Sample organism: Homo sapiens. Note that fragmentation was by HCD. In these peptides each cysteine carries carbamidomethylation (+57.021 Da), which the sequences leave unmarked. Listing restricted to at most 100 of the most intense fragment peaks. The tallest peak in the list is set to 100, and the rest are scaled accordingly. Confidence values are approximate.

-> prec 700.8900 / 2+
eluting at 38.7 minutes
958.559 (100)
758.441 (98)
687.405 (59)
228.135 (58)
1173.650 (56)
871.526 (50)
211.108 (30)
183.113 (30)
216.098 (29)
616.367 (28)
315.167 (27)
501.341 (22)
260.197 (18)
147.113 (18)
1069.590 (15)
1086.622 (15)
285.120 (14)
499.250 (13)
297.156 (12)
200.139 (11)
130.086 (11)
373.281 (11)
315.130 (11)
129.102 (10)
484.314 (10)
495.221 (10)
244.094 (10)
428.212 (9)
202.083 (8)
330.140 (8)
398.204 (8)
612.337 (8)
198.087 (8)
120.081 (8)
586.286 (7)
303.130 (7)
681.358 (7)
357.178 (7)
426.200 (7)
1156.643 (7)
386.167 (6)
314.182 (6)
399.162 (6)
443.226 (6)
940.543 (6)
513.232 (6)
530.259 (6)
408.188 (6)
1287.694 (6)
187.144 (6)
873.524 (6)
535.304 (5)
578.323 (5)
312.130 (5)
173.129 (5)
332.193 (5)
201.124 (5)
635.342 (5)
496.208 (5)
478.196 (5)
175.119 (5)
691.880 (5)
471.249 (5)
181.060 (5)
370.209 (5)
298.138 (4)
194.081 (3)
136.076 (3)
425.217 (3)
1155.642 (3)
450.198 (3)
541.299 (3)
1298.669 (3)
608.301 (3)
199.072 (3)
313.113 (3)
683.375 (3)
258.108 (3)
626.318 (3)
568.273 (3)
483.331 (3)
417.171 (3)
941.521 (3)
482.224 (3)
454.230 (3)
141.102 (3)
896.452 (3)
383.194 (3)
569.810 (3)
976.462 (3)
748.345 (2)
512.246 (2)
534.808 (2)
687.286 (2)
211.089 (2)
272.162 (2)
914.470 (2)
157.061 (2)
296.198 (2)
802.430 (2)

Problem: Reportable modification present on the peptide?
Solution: No, nothing to report.

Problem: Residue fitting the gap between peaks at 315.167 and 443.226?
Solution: Here the gap is 128.059, a match for glutamine (Q) with its residue mass of 128.059.

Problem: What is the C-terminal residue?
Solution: The residue is lysine (K).

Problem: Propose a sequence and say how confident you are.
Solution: LNSQSLAADQLLK [0.99]

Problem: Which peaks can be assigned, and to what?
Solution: y1-H2O+ = 129.102, y1-NH3+ = 130.086, y1+ = 147.113, internal SL-CO = 173.129, internal SL-H2O = 183.113, internal SQ-H2O = 198.087, a2+ = 200.139, internal SL = 201.124, internal NS = 202.083, b2-NH3+ = 211.108, internal SQ = 216.098, b2+ = 228.135, internal DQ = 244.094, internal AAD = 258.108, y2+ = 260.197, internal SLA = 272.162, internal SQS-H2O = 285.120, b3-H2O+ = 297.156, b3-NH3+ = 298.138, internal SQS = 303.130, internal NSQ-H2O = 312.130, internal ADQ = 315.130, b3+ = 315.167, internal NSQ = 330.140, internal DQL = 357.178, y3+ = 373.281, internal AADQ = 386.167, internal NSQS = 417.171, b4-H2O+ = 425.217, b4-NH3+ = 426.200, internal ADQL = 428.212, b4+ = 443.226, y4-H2O+ = 483.331, y4-NH3+ = 484.314, y4+ = 501.341, b5-H2O+ = 512.246, b5-NH3+ = 513.232, b5+ = 530.259, y10-H2O++ = 534.808, y10-NH3++ = 535.304, y11-H2O++ = 578.323, y5+ = 616.367, b6-NH3+ = 626.318, y12-H2O++ = 635.342, y6+ = 687.405, precursor-H2O++ = 691.880, y7+ = 758.441, y8+ = 871.526, y9-H2O+ = 940.543, y9+ = 958.559, y10-NH3+ = 1069.590, y10+ = 1086.622, y11-H2O+ = 1155.642, y11+ = 1173.650, y12+ = 1287.694

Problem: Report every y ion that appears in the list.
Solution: y1, y2, y3, y4, y5, y6, y7, y8, y9, y10, y11 and y12.

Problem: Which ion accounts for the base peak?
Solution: It is y9+ at m/z 958.559: the last 9 residues (SLAADQLLK), charge 1+.

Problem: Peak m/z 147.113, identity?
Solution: The ion at m/z 147.113 is y1+, corresponding to the last residue (K), charge 1+.

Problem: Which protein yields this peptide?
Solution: Serine/arginine-rich splicing factor 11 (SRSF11, Q05519), residues 177 to 189.